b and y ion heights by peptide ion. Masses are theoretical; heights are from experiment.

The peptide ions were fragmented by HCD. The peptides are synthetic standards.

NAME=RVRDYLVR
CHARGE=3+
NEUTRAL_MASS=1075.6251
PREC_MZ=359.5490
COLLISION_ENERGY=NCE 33
#mass|Rel. Int.|Annotation
175.119|88|y1
206.643|19|b3^2+
256.177|21|b2
264.156|100|b4^2+
274.187|76|y2
345.688|38|b5^2+
387.271|64|y3
402.230|29|b6^2+
411.235|13|y6^2+
412.278|3|b3
451.764|10|b7^2+
460.769|53|y7^2+
550.335|56|y4
665.362|21|y5
690.368|3|b5
803.452|4|b6
END

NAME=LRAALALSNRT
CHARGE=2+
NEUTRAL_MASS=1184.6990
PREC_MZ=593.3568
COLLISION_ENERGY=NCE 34
#mass|Rel. Int.|Annotation
120.066|12|y1
270.192|56|b2
276.167|9|y2
298.698|5|b6^2+
341.230|14|b3
355.240|3|b7^2+
390.210|8|y3
398.756|3|b8^2+
412.267|12|b4
477.242|27|y4
525.351|23|b5
533.828|100|b10^2+
536.815|28|y10^2+
590.326|36|y5
596.388|67|b6
661.363|58|y6
709.472|52|b7
774.447|33|y7
796.504|20|b8
845.484|33|y8
910.547|19|b9
916.521|89|y9
END

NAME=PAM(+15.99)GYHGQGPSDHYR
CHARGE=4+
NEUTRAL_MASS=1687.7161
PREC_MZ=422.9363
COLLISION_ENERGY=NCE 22
#mass|Rel. Int.|Annotation
238.124|25|y3^2+
337.142|25|b6^2+
338.182|12|y2
416.191|12|y7^2+
458.193|12|b9^2+
458.538|12|y12^3+
507.549|50|y13^3+
508.731|38|y9^2+
531.228|100|y14^3+
607.748|12|b12^2+
END